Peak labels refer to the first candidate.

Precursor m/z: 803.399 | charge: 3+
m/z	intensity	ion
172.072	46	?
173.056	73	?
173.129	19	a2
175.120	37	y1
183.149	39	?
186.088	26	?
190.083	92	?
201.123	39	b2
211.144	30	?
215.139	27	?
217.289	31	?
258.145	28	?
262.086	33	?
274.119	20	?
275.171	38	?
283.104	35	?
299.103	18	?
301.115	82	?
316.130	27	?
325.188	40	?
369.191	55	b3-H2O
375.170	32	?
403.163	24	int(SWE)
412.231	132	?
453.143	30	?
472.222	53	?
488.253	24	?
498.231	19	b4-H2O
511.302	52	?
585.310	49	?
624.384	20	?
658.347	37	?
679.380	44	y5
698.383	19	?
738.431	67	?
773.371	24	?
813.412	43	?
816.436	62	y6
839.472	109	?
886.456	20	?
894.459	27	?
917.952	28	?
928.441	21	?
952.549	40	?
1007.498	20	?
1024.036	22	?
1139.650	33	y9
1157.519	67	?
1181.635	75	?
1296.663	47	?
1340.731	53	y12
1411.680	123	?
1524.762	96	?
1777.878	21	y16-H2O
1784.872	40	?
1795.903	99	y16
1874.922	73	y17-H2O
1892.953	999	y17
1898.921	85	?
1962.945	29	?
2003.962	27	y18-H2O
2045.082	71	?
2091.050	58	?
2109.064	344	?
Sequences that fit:
1. ISWEPPENDGGSPILHYVLER 90%
PTMs: none | Elemental formula: C109H162N28O34 | Calculated mass: 2407.1808 Da | Bond coverage: 8 of 20 | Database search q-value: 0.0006 | Protein match: Titin isoform X1 (ttn.1, A0AC58GHJ4) | Location: 8772-8792 | Observed mass: 2407.175 Da | Order not fixed by the main ion series: I1-S2, W3-E4, P6-D9, G10-S12, P13-L15, Y17-E20

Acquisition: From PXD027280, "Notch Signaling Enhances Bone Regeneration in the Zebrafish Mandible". Sample organism: Danio rerio. Conditions of this sample: material: regenerating mandible tissue. Protein digestion was performed with trypsin. MS instrument: Q Exactive HF. Fragment peaks have been charge-reduced to 1+ wherever their charge could be determined.